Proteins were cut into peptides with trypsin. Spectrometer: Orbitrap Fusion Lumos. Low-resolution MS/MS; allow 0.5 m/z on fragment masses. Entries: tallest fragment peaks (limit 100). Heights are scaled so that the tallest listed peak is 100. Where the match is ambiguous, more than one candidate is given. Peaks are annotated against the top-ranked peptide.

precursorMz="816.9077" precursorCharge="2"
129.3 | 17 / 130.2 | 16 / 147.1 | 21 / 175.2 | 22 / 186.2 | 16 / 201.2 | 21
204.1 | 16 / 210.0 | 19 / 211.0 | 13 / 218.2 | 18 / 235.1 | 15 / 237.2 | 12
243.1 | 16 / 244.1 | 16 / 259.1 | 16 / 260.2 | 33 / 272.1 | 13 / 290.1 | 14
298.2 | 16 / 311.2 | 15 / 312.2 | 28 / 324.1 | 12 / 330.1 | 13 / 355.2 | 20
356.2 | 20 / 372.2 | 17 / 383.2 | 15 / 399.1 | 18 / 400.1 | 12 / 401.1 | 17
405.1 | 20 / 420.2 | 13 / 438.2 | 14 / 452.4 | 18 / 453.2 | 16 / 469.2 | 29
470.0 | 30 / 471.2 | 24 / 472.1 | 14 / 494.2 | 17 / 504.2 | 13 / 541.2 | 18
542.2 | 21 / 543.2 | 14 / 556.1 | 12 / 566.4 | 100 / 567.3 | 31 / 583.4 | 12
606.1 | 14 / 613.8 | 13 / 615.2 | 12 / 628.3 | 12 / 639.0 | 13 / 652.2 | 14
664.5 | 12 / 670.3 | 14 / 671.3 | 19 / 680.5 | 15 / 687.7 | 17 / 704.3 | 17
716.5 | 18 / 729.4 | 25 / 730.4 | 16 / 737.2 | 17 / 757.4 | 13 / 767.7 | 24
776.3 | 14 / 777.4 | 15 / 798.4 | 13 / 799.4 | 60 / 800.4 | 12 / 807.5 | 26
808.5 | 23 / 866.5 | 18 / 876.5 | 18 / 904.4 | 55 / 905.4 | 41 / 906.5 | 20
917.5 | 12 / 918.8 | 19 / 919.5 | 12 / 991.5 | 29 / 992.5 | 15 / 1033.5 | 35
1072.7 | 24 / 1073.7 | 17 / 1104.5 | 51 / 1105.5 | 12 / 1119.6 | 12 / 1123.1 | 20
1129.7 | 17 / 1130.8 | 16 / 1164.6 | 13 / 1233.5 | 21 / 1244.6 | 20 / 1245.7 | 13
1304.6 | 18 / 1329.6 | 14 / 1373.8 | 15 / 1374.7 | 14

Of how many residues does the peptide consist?
Its length is 14 residues.

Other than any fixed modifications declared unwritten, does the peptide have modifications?
Yes, carbamidomethylation on C2.

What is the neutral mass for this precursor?
Take the m/z, subtract 1.00728, multiply what remains by 2, and you get 1631.801 Da.

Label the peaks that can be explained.
147.1 → y1 +K
372.2 → y3 +PK
469.2 → y4 +P
566.4 → y5 +P
729.4 → y6 +Y
876.5 → y7 +F
1072.7 → y9 +PV
1129.7 → y10 +G
1244.6 → y11 +D
1373.8 → y12 +E
260.2 → b2 +VC[+57.0215]
504.2 → b4 +ED
757.4 → b7 +GPV
904.4 → b8 +F
567.3 → y5 M+1
1073.7 → y9 M+1
1245.7 → y11 M+1
1374.7 → y12 M+1

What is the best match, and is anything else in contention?
VC[+57.0215]EDGPVFYPPPKK (prob. 99%)

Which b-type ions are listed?
b2, b4, b7 and b8.

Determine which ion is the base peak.
The peak at m/z 566.4 is y5: the last 5 residues (PPPKK), charge 1+.

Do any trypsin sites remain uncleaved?
Total missed: 1 (after K13).

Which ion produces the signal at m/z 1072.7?
m/z 1072.7 corresponds to y9, i.e. the last 9 residues (PVFYPPPKK), charge 1+.